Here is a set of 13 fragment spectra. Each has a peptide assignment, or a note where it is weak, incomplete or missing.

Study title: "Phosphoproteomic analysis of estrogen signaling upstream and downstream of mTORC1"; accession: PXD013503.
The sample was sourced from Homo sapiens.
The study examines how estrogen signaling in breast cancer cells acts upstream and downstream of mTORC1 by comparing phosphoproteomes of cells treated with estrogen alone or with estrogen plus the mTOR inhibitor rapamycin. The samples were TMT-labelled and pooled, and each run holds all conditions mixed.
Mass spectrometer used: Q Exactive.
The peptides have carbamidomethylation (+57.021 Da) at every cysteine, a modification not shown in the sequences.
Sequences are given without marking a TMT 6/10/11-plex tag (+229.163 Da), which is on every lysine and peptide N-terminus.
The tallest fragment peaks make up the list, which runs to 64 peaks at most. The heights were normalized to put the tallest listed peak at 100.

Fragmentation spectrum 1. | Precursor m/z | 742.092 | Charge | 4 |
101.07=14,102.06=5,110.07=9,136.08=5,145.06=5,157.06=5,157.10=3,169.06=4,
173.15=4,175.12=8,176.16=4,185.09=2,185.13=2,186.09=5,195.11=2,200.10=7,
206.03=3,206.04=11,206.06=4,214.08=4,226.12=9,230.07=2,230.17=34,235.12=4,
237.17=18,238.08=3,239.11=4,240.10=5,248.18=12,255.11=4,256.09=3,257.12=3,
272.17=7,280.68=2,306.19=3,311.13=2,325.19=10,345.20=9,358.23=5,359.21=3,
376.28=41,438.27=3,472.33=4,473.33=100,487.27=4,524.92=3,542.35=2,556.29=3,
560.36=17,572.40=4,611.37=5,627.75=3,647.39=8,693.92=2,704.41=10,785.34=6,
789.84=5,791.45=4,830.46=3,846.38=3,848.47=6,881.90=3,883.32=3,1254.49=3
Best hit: QES(+79.97)CS(+79.97)PHHPQVLAQQGSGSSPK at M+1, confident, 99%
Share of listed intensity explained: 74%
Measured neutral mass: 2964.339 Da (M+1 peak)
Fragment ions:
  376.28 y1
  473.33 y2
  237.17 y2(2+)
  560.36 y3
  280.68 y3(2+)
  647.39 y4
  704.41 y5
  791.45 y6
  848.47 y7
  358.23 b1
  487.27 b2
  542.35 y3-H2O
  272.17 y3-NH3(2+)
  830.46 y7-H2O
  556.29 b3-H3PO4
  883.32 b5-H3PO4
  1254.49 b8-H3PO4
  627.75 b8-H3PO4(2+)
  789.84 b11-H3PO4(2+)
  846.38 b12-H3PO4(2+)
  881.90 b13-H3PO4(2+)
  145.06 internal GS
  157.10 internal SP-CO
  185.09 internal SP
  185.13 internal LA
  186.09 internal QG
  200.10 internal AQ
  226.12 internal PQ
  235.12 internal PH
  257.12 internal QQ
  325.19 internal PQV
  438.27 internal PQVL
  101.07 imm(Q)
  102.06 imm(E)
  110.07 imm(H)
  230.17 tag ion

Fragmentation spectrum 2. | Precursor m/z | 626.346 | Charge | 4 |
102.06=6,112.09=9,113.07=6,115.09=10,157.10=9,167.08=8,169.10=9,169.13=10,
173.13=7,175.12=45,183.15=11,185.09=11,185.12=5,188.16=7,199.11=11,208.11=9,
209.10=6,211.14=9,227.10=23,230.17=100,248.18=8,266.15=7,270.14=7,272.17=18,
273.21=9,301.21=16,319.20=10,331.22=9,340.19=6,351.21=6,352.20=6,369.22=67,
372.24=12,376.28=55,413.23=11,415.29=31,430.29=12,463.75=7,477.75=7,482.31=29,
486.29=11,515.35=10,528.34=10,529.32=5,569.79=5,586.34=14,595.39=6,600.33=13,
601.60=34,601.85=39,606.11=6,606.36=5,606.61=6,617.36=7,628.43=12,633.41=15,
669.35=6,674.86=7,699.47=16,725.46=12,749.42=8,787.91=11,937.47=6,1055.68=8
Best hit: AAGGNS(+79.97)REPSPLPELALRK at M+1, probable, 90%; alternatively AAGGNSREPS(+79.97)PLPELALRK at M+1, unlikely, 5%
Share of listed intensity explained: 51%
Measured neutral mass: 2501.355 Da (M+1 peak)
Fragment ions, taking the likeliest candidate:
  376.28 y1
  415.29 y5(2+)
  1055.68 y7
  528.34 y7(2+)
  633.41 y9(2+)
  725.46 y11(2+)
  301.21 b1
  372.24 b2
  486.29 b4
  600.33 b5
  515.35 y2-NH3
  628.43 y3-NH3
  699.47 y4-NH3
  669.35 b6-H3PO4
  413.23 b7-H3PO4(2+)
  477.75 b8-H3PO4(2+)
  569.79 b10-H3PO4(2+)
  674.86 b12-H3PO4(2+)
  787.91 b14-H3PO4(2+)
  273.21 a1
  601.60 precursor-H3PO4(4+)
  340.19 internal LPE
  102.06 imm(E)
  112.09 imm(R-NH3)
  230.17 tag ion
  601.85 precursor-H3PO4(4+) 13C

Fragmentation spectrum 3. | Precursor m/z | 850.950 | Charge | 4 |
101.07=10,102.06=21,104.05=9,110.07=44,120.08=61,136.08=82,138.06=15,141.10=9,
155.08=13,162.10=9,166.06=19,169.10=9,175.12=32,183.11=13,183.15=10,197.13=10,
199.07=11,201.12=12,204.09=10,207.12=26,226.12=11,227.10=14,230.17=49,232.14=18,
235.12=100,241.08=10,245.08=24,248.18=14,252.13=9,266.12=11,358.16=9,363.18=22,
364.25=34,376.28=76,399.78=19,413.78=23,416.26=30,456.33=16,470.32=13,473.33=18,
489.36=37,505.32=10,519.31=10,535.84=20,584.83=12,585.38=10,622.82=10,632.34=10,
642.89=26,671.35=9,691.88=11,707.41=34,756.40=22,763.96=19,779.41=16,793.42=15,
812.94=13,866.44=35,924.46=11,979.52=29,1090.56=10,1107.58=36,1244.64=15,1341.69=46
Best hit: KAS(+79.97)VIMVDELLSAYPHQLSFSEAGLR at M+1, confident, 99%
Share of listed intensity explained: 72%
Measured neutral mass: 3399.771 Da (M+1 peak)
Fragment ions:
  175.12 y1
  416.26 y4
  632.34 y6
  779.41 y7
  866.44 y8
  979.52 y9
  1107.58 y10
  1244.64 y11
  622.82 y11(2+)
  1341.69 y12
  671.35 y12(2+)
  519.31 b5(2+)
  584.83 b6(2+)
  691.88 b8(2+)
  756.40 b9(2+)
  812.94 b10(2+)
  1090.56 y10-NH3
  364.25 b3-H3PO4(2+)
  413.78 b4-H3PO4(2+)
  470.32 b5-H3PO4(2+)
  535.84 b6-H3PO4(2+)
  585.38 b7-H3PO4(2+)
  642.89 b8-H3PO4(2+)
  707.41 b9-H3PO4(2+)
  763.96 b10-H3PO4(2+)
  183.11 internal LS-H2O
  201.12 internal LS
  207.12 internal PH-CO
  235.12 internal PH
  245.08 internal DE
  266.12 internal HQ
  358.16 internal DEL
  363.18 internal PHQ
  101.07 imm(Q)
  102.06 imm(E)
  104.05 imm(M)
  110.07 imm(H)
  120.08 imm(F)
  136.08 imm(Y)
  230.17 tag ion

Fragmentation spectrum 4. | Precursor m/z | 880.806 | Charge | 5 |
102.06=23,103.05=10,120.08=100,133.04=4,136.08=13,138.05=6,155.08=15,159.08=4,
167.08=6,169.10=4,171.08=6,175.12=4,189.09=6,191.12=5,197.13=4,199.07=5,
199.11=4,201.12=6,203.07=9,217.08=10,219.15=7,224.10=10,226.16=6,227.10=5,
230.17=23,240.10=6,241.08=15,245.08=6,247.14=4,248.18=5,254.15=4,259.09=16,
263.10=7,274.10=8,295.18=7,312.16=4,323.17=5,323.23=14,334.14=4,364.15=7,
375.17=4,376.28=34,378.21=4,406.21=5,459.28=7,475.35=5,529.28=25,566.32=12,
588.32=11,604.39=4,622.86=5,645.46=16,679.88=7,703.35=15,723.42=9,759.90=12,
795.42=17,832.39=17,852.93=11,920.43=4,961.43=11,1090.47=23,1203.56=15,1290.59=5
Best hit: none found
Measured neutral mass: 4398.994 Da

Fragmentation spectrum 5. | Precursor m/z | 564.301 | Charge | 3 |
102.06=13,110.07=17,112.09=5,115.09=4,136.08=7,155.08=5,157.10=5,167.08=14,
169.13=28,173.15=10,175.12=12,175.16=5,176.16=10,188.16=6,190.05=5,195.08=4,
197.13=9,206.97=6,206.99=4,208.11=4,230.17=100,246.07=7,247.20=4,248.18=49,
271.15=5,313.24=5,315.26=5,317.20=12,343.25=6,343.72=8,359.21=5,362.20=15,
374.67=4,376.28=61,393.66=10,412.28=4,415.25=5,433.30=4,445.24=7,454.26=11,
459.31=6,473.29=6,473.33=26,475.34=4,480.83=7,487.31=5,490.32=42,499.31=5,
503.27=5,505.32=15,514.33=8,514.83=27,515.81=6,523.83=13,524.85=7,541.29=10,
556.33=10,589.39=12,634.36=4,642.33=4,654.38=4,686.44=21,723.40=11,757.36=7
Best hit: SHSLS(+79.97)PSPVNK, probable, 95%
Share of listed intensity explained: 44%
Measured neutral mass: 1689.881 Da
Fragment ions:
  376.28 y1
  490.32 y2
  589.39 y3
  686.44 y4
  343.72 y4(2+)
  317.20 b1
  454.26 b2
  541.29 b3
  271.15 b3(2+)
  654.38 b4
  473.29 y2-NH3
  723.40 b5-H3PO4
  362.20 b5-H3PO4(2+)
  110.07 imm(H)
  230.17 tag ion

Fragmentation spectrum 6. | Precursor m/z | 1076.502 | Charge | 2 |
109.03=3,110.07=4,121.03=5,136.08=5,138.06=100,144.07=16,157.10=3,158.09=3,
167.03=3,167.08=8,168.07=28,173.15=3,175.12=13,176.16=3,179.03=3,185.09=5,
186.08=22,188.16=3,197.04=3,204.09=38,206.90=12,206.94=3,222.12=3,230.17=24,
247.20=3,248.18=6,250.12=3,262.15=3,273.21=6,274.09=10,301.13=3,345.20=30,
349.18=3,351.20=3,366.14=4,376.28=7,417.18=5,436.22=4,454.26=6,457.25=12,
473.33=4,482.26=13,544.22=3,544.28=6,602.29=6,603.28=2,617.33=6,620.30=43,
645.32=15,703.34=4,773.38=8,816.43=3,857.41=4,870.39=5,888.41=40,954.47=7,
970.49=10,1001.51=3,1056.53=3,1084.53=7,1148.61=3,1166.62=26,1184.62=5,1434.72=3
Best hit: DHYQDPVPGIT(+79.97)PSSSSR, confident, 99%
Share of listed intensity explained: 48%
Measured neutral mass: 2150.989 Da
Fragment ions:
  175.12 y1
  262.15 y2
  349.18 y3
  436.22 y4
  620.30 y6
  345.20 b1
  482.26 b2
  645.32 b3
  773.38 b4
  888.41 b5
  1084.53 b7
  158.09 y1-NH3
  602.29 y6-H2O
  603.28 y6-NH3
  703.34 y7-H3PO4
  816.43 y8-H3PO4
  970.49 y10-H3PO4
  1166.62 y12-H3PO4
  870.39 b5-H2O
  1434.72 b11-H3PO4
  454.26 a2
  617.33 a3
  1056.53 a7
  157.10 internal PS-CO
  167.08 internal PS-H2O
  185.09 internal PS
  301.13 internal HY
  351.20 internal PVPG
  544.22 internal HYQD
  110.07 imm(H)
  136.08 imm(Y)
  230.17 tag ion

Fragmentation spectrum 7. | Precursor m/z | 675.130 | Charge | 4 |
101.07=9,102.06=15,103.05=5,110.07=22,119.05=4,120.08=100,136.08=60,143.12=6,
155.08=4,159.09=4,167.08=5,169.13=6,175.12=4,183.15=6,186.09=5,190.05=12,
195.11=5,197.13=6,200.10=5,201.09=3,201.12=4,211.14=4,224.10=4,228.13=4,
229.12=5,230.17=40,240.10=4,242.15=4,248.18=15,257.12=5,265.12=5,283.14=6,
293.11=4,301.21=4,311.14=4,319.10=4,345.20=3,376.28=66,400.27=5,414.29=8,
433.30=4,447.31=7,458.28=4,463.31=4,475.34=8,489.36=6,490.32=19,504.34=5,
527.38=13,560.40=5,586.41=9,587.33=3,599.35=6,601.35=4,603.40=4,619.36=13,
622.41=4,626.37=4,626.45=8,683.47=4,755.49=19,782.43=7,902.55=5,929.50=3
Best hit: AIIVEFAQQGLNAALFYENK, confident, 99%
Share of listed intensity explained: 67%
Measured neutral mass: 2696.491 Da
Fragment ions:
  376.28 y1
  490.32 y2
  619.36 y3
  782.43 y4
  929.50 y5
  301.21 b1
  414.29 b2
  527.38 b3
  626.45 b4
  755.49 b5
  902.55 b6
  601.35 y3-H2O
  186.09 internal QG
  200.10 internal AQ
  201.12 internal VE-CO
  228.13 internal LN
  229.12 internal VE
  257.12 internal QQ
  265.12 internal YE-CO
  283.14 internal FY-CO
  293.11 internal YE
  311.14 internal FY
  101.07 imm(Q)
  102.06 imm(E)
  120.08 imm(F)
  136.08 imm(Y)
  230.17 tag ion

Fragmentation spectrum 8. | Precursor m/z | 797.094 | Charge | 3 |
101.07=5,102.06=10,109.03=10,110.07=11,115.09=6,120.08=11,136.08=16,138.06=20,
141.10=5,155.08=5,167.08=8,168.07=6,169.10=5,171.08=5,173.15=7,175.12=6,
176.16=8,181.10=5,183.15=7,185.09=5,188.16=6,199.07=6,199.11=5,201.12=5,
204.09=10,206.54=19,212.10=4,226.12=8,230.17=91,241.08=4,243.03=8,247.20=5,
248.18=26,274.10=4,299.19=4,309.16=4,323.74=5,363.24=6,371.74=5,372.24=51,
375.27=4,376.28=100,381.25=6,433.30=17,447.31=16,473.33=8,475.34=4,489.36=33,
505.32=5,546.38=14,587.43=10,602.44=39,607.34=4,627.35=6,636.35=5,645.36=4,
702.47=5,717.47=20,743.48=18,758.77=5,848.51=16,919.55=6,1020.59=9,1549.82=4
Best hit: KSS(+79.97)PQSTDTAMDLLK, probable, 90%
Share of listed intensity explained: 51%
Measured neutral mass: 2388.260 Da
Fragment ions:
  376.28 y1
  489.36 y2
  602.44 y3
  717.47 y4
  848.51 y5
  919.55 y6
  1020.59 y7
  587.43 b1
  743.48 b3-H3PO4
  372.24 b3-H3PO4(2+)
  636.35 b8-H3PO4(2+)
  101.07 imm(Q)
  230.17 tag ion

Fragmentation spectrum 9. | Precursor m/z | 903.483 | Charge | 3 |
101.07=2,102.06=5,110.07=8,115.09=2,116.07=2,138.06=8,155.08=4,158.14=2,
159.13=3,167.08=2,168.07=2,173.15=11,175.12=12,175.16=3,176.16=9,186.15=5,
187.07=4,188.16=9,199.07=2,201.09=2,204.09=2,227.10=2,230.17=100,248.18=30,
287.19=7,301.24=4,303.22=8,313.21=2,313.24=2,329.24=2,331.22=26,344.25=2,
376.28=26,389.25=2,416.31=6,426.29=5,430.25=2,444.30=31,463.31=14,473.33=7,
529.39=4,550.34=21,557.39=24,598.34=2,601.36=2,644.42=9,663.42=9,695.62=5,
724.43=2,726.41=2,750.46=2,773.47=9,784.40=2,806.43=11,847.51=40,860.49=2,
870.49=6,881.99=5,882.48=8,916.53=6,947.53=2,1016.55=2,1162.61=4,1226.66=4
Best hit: no reliable match
Measured neutral mass: 2707.427 Da

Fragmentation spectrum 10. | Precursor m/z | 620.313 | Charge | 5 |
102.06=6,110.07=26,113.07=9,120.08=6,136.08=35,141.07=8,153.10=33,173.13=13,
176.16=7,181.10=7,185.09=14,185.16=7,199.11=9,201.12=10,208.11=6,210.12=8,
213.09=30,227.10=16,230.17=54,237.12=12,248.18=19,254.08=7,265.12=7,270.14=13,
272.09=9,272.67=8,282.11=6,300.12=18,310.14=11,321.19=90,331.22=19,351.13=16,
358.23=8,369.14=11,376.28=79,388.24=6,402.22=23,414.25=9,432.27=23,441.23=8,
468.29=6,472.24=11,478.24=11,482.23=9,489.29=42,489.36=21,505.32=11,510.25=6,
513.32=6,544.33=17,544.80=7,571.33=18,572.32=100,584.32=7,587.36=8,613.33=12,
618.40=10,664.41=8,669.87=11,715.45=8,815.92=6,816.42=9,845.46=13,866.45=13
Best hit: not identified
Measured neutral mass: 3096.529 Da

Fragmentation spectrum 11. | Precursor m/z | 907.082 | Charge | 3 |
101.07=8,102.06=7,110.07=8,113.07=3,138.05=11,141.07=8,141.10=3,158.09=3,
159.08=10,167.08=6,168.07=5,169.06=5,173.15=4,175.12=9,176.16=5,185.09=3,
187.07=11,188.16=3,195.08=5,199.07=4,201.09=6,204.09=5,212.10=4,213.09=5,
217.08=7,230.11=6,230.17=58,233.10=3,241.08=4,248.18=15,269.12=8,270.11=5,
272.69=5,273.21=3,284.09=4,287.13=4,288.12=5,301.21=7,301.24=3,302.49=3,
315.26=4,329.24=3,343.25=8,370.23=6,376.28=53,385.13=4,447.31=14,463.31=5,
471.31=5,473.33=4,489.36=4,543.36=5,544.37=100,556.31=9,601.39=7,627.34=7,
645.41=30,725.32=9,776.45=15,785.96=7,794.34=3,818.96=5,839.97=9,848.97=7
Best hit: none found
Measured neutral mass: 2718.224 Da

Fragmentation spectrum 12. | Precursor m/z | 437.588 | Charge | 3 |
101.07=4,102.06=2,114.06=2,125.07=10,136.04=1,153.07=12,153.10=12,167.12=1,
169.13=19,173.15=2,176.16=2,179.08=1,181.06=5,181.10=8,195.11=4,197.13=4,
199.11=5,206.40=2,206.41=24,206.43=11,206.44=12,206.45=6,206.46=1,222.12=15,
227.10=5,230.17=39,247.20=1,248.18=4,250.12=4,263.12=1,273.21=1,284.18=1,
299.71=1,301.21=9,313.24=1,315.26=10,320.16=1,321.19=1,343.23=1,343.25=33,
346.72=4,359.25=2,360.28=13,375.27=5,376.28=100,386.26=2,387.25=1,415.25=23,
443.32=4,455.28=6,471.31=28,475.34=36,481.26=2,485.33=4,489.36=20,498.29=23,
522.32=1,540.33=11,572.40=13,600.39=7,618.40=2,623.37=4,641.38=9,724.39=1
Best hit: IQS(+79.97)TPVK, possible, 55%; alternatively IQST(+79.97)PVK, possible, 40%
Measured neutral mass: 1309.742 Da
Fragment ions, taking the likeliest candidate:
  376.28 y1
  475.34 y2
  572.40 y3
  343.25 b1
  471.31 b2
  359.25 y1-NH3
  540.33 b3-H3PO4
  641.38 b4-H3PO4
  315.26 a1
  443.32 a2
  169.13 internal PV-CO
  181.10 internal TP-H2O
  197.13 internal PV
  199.11 internal TP
  101.07 imm(Q)
  230.17 tag ion

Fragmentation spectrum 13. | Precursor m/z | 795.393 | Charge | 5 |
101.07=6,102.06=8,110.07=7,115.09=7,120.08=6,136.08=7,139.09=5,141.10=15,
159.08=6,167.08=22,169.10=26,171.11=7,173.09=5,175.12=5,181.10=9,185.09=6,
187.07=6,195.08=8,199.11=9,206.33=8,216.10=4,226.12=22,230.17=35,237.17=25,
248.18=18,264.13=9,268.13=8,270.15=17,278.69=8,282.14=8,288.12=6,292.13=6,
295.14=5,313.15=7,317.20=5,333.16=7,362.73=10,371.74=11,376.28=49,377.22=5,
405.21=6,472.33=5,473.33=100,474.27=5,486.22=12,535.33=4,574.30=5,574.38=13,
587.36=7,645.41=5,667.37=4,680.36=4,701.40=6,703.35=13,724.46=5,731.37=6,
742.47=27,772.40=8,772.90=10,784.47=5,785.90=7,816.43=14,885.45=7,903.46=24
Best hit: no confident match
Measured neutral mass: 3971.929 Da